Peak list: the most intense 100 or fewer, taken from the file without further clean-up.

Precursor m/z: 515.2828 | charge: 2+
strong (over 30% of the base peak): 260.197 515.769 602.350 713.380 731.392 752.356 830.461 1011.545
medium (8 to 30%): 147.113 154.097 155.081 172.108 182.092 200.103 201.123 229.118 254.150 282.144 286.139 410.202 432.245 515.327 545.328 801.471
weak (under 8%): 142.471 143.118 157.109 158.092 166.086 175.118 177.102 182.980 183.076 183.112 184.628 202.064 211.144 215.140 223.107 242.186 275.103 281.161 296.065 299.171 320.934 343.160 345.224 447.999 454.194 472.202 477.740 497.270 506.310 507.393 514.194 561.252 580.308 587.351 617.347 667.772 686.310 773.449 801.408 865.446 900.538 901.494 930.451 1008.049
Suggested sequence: QAVEGLGDLK
Probability: 99%
Mods: none | Theoretical neutral mass: 1028.5502 Da | Mass error: +0.8 ppm | Matched intensity: 60% | Cleavages seen: 8 of 9 | Organism: Mus musculus | Neutral mass: 1028.551 Da | Residues whose order the peaks leave open: G7-D8
Peak identities:
147.11,y1
172.11,a2
182.09,b2-H2O
183.08,b2-NH3
200.10,b2
201.12,int. VE-CO
229.12,int. VE
242.19,y2-H2O
260.20,y2
281.16,b3-H2O
282.14,b3-NH3
286.14,int. VEG
299.17,b3
343.16,int. GLGD
410.20,b4-H2O
432.25,y4
545.33,y5
580.31,b6-H2O
602.35,y6
713.38,y7-H2O
731.39,y7
752.36,b8-H2O
830.46,y8
865.45,b9-H2O
901.49,y9

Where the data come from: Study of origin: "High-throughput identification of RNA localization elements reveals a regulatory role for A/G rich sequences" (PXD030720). The origin of the sample is Mus musculus. The sample: material: RNA pull-down eluate from differentiated neuronal cell lysate; extract: desthiobiotinylated RNA affinity purification. The proteins underwent trypsin digestion. Data acquired on Q Exactive HF. Processing: isotope clusters collapsed and converted to charge 1; other peaks left as measured.